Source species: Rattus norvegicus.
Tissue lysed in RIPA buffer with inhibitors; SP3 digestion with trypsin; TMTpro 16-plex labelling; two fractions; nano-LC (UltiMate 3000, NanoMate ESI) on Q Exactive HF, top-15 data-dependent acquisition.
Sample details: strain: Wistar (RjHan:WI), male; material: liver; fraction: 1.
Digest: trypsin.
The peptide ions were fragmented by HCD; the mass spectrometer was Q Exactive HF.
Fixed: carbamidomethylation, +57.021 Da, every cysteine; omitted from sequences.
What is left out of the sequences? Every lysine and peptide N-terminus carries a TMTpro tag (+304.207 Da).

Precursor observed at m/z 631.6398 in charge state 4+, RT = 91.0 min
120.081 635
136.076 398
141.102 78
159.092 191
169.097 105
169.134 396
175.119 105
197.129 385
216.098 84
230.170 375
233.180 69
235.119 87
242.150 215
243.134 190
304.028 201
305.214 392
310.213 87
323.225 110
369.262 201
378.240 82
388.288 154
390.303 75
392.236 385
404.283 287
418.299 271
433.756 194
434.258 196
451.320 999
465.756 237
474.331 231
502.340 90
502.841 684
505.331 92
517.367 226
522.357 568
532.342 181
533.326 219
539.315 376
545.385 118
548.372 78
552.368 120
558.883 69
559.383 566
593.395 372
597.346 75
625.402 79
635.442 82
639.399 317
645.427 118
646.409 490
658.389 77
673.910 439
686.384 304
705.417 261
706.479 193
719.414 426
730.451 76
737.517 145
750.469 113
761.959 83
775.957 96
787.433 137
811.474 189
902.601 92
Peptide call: KPIGLCCIAPVLAAK, 99%
Molecular formula: C96[13C]21H202N22[15N]6O27S2; Precursor error: +1.5 ppm; Share of listed intensity explained: 38%; Bond coverage: 12 of 14; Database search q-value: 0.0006; Neutral mass: 2522.530 Da
Explained peaks:
120.081 635 ?
136.076 398 ?
141.102 78 ?
159.092 191 ?
169.097 105 ?
169.134 396 ?
175.119 105 ?
197.129 385 ?
216.098 84 ?
230.170 375 ?
233.180 69 ?
235.119 87 ?
242.150 215 ?
243.134 190 ?
304.028 201 ?
305.214 392 cleaved tag
310.213 87 int PVL
323.225 110 ?
369.262 201 b1^2
378.240 82 ?
388.288 154 ?
390.303 75 ?
392.236 385 ?
404.283 287 ?
418.299 271 ?
433.756 194 ?
434.258 196 ?
451.320 999 y1
465.756 237 ?
474.331 231 b3^2
502.340 90 ?
502.841 684 b4^2
505.331 92 y2-NH3
517.367 226 ?
522.357 568 y2
532.342 181 ?
533.326 219 ?
539.315 376 ?
545.385 118 ?
548.372 78 ?
552.368 120 ?
558.883 69 ?
559.383 566 b5^2
593.395 372 y3
597.346 75 ?
625.402 79 ?
635.442 82 ?
639.399 317 b6^2
645.427 118 ?
646.409 490 ?
658.389 77 ?
673.910 439 ?
686.384 304 ?
705.417 261 ?
706.479 193 y4
719.414 426 b7^2
730.451 76 ?
737.517 145 b1
750.469 113 ?
761.959 83 ?
775.957 96 b8^2
787.433 137 ?
811.474 189 b9^2
902.601 92 y6